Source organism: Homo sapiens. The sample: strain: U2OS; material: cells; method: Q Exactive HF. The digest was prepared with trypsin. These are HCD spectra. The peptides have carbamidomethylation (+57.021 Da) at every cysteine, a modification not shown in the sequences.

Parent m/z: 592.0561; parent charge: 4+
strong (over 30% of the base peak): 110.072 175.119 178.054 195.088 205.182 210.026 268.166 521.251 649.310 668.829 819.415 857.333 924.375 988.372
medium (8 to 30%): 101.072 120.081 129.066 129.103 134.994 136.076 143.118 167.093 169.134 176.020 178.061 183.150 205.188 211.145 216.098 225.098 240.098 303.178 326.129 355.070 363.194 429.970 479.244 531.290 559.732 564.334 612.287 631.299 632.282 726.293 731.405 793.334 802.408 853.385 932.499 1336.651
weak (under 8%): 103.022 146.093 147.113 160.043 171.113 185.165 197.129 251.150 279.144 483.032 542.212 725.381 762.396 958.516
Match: SHSEEATREPVLPLGLQSCVR - 90%
Modified residues: only the fixed ones
Molecular formula: C99H165N31O34S
Precursor error: +4.1 ppm
Matched intensity: 39%
Backbone bonds with an ion: 9 of 20
Source protein: Protein KRBA1 (KRBA1, A5PL33)
Position in protein: 430-450
Species: Homo sapiens
Residues whose order the peaks leave open: S1-H2, S3-V11, S18-V20
Identified fragments:
- 175.119: y1
- 521.251: y4
- 649.310: y5
- 762.396: y6
- 819.415: y7
- 932.499: y8
- 225.098: b2
- 612.287: b11^2
- 1336.651: b12
- 668.829: b12^2
- 802.408: b15^2
- 631.299: y5-H2O
- 632.282: y5-NH3
- 268.166: int PLG
- 101.072: Imm-Q
- 110.072: Imm-H